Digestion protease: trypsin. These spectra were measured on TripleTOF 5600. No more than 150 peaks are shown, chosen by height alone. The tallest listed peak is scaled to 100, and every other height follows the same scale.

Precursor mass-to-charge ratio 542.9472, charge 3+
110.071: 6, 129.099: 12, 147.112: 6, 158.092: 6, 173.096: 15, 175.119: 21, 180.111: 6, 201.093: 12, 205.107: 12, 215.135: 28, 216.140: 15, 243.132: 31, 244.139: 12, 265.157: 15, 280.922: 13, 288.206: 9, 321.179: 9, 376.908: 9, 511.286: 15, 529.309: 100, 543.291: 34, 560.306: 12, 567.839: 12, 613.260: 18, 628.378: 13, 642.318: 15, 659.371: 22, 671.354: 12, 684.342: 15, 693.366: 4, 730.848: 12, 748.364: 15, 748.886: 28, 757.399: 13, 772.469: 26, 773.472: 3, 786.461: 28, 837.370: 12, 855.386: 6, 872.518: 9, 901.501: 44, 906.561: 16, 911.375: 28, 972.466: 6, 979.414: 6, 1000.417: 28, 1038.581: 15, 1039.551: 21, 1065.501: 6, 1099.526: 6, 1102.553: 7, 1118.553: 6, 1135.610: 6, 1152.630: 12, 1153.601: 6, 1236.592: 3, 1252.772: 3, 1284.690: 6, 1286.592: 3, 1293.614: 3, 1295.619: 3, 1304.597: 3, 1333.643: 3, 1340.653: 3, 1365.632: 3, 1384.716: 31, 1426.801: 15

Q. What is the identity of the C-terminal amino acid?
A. It is arginine (R).

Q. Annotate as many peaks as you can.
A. 110.07 = immonium H, 158.09 = y1-NH3, 175.12 = y1, 215.14 = a2, 243.13 = b2, 288.21 = y2, 642.32 = y10(2+), 659.37 = y5, 684.34 = y11-NH3(2+), 748.36 = y12-H2O(2+), 772.47 = y6, 773.47 = y6 M+1, 837.37 = b7-H2O, 901.50 = y7, 1038.58 = y8, 1135.61 = y9-NH3, 1152.63 = y9, 1384.72 = y11

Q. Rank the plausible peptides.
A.
#1 LETMNHELNEKLR | very high

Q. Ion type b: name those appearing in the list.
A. b2.

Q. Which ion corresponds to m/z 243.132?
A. The peak at m/z 243.132 comes from b2, that is, the first 2 residues (LE), charge 1+.

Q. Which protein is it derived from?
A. Keratin, type I cytoskeletal 47 kDa-like (LOC109084323, A0A9Q9ZTU0), residues 148 to 160 (shared; other genes: 6).

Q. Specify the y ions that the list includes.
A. y1, y2, y5, y6, y7, y8, y9, y10 and y11.